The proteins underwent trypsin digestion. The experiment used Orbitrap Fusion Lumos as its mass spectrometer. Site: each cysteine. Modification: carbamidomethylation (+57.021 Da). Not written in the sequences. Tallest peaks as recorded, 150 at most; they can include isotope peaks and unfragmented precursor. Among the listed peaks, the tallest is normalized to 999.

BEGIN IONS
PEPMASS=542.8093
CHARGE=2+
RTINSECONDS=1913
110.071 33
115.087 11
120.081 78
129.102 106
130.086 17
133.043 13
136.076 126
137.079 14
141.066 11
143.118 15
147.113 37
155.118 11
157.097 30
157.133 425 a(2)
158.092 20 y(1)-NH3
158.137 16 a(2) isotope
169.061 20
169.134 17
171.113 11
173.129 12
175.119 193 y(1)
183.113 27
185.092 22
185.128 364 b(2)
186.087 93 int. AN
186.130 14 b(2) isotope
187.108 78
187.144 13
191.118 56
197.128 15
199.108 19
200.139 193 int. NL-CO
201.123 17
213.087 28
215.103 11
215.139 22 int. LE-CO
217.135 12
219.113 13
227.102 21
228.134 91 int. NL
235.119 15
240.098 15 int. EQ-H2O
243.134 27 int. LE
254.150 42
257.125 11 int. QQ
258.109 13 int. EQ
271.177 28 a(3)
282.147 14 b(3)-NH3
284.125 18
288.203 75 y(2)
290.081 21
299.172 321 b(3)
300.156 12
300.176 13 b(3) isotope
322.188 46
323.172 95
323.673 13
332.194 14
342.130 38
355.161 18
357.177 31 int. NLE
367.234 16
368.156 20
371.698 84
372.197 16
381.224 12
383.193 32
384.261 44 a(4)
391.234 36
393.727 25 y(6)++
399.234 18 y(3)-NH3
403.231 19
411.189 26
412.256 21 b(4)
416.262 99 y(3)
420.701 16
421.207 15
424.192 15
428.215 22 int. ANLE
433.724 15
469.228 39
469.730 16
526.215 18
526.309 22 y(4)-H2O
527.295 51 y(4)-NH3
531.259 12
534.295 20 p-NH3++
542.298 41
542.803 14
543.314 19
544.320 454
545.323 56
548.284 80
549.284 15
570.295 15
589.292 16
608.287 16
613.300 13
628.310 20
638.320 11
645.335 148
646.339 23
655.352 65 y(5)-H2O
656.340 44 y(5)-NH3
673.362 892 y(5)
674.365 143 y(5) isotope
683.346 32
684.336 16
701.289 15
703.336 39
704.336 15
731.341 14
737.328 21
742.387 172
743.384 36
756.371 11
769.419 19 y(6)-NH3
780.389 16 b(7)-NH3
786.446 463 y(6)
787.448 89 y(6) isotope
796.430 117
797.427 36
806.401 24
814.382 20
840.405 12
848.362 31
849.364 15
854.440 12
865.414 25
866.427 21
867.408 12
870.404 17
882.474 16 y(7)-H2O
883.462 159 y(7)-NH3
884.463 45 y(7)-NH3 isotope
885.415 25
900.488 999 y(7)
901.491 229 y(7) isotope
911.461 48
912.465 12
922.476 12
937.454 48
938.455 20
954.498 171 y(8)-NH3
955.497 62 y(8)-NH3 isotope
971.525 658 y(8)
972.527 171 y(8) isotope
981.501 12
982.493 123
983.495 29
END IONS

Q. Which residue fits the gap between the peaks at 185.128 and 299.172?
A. Gap 114.044: asparagine (N), residue mass 114.043.

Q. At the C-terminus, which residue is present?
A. It is arginine (R).

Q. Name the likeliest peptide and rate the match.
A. IANLEQQIR
Confidence in the match: 99%

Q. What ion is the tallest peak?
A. The identity of the m/z 900.488 peak is y(7): the last 7 residues (NLEQQIR), charge 1+.

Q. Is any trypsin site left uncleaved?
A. Missed sites: 0.

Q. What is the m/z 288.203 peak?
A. The annotation at m/z 288.203 is y(2), which stands for the last 2 residues (IR), charge 1+.

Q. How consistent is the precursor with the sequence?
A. Theoretical m/z 542.8091; mass error +0.4 ppm.